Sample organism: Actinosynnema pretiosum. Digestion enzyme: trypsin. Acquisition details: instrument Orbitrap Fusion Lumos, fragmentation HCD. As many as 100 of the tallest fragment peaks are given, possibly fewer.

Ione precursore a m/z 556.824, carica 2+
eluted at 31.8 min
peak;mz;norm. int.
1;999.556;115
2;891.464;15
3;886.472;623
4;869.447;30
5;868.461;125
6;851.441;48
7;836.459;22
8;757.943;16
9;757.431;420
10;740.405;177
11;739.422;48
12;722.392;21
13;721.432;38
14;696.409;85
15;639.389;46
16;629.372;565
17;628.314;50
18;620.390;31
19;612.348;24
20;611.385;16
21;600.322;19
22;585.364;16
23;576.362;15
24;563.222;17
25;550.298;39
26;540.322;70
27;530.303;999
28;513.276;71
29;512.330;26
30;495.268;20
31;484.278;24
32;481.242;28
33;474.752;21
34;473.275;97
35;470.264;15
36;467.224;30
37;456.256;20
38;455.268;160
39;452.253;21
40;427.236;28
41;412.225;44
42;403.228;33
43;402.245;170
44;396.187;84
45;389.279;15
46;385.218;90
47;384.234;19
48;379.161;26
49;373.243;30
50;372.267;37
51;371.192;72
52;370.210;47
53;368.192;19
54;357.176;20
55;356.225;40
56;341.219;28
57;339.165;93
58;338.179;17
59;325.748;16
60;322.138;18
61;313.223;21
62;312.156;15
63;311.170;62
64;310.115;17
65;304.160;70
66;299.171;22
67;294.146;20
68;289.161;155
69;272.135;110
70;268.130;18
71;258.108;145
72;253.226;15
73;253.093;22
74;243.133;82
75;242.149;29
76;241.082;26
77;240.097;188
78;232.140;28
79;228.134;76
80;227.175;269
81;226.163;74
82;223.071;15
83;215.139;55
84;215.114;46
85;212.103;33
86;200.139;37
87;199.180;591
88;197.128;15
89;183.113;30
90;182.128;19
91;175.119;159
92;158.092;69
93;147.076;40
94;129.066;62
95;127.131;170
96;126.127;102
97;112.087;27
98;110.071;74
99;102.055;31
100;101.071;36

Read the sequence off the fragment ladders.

Precursor m/z 556.824 at 2+ works out to 1111.633 Da neutral mass.

y series (read from the C-terminus; start 19.018, water plus a proton):
y1 175.119: +156.101 = R
y2 232.140: +57.021 = G
y3 289.161: +57.021 = G
y4 402.245: +113.084 = L/I
y? 530.303: +128.058 = a gap, perhaps Q, or A + G
y? 629.372: +99.069 = V
y? 757.431: +128.059 = Q
y? 886.472: +129.041 = E
y? 999.556: +113.084 = L/I
Last y ion to MH+: 113.08 = L/I

Beginning at a proton (1.007), read the b ions from the N-terminus:
b2 227.175: +226.168 = perhaps L/I + L/I
b4 484.278: +257.103 = a gap, perhaps A + W, or E + Q

The steps fix LLEQV(128.058 Da)LGGR, where a mass stands for residues that they leave open. Read L as L or I.

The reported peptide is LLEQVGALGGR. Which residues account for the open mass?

GA accounts for the 128.058 gap (calc. 128.059).
The whole peptide comes to 1111.635 Da, against 1111.633 measured.

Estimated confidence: 0.99
Labelled peaks:
101.07,Q immonium
102.06,E immonium
112.09,R-17 immonium
129.07,internal GA
158.09,y1-17
175.12,y1
199.18,a2
200.14,internal QV-28
215.11,y2-17
215.14,internal LE-28
227.18,b2
228.13,internal QV
232.14,y2
240.10,internal EQ-18
242.15,internal GAL
243.13,internal LE
258.11,internal EQ
272.14,y3-17
289.16,y3
299.17,internal GALG
339.17,internal EQV-18
341.22,internal VGAL
357.18,internal EQV
371.19,internal LEQ
384.23,y4-18
385.22,y4-17
402.25,y4
456.26,y5-17
484.28,b4
513.28,y6-17
530.30,y6
612.35,y7-17
629.37,y7
740.41,y8-17
757.43,y8
868.46,y9-18
869.45,y9-17
886.47,y9
999.56,y10